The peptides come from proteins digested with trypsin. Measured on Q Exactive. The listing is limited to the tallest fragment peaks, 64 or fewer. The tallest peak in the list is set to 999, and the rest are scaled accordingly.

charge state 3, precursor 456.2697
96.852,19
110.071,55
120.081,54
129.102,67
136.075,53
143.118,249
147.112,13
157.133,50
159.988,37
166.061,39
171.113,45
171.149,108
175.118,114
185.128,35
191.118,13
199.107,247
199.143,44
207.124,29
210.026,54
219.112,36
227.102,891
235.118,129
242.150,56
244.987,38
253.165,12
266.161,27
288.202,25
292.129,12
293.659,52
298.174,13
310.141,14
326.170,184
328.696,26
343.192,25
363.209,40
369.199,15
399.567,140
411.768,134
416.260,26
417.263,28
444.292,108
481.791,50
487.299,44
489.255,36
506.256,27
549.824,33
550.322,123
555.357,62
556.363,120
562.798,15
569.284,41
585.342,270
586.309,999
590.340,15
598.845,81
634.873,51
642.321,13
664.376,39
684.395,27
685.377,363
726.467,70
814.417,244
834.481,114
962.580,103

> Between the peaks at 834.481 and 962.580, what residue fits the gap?
Observed 128.099, residue mass 128.095, matched to lysine (K).

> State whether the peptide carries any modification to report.
The answer is no.

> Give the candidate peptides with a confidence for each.
AVPHKGLGYGVLR - confident, 99%

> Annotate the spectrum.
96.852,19 [?]
110.071,55 [imm H]
120.081,54 [?]
129.102,67 [?]
136.075,53 [imm Y]
143.118,249 [a2]
147.112,13 [?]
157.133,50 [?]
159.988,37 [?]
166.061,39 [?]
171.113,45 [b2]
171.149,108 [?]
175.118,114 [y1]
185.128,35 [?]
191.118,13 [?]
199.107,247 [?]
199.143,44 [?]
207.124,29 [?]
210.026,54 [?]
219.112,36 [?]
227.102,891 [?]
235.118,129 [?]
242.150,56 [?]
244.987,38 [?]
253.165,12 [?]
266.161,27 [?]
288.202,25 [y2]
292.129,12 [?]
293.659,52 [?]
298.174,13 [?]
310.141,14 [?]
326.170,184 [?]
328.696,26 [?]
343.192,25 [?]
363.209,40 [?]
369.199,15 [?]
399.567,140 [y11³⁺]
411.768,134 [?]
416.260,26 [?]
417.263,28 [?]
444.292,108 [y4]
481.791,50 [y9²⁺]
487.299,44 [?]
489.255,36 [?]
506.256,27 [?]
549.824,33 [?]
550.322,123 [y10²⁺]
555.357,62 [?]
556.363,120 [?]
562.798,15 [?]
569.284,41 [?]
585.342,270 [?]
586.309,999 [?]
590.340,15 [b6]
598.845,81 [y11²⁺]
634.873,51 [?]
642.321,13 [?]
664.376,39 [y6]
684.395,27 [?]
685.377,363 [?]
726.467,70 [?]
814.417,244 [?]
834.481,114 [y8]
962.580,103 [y9]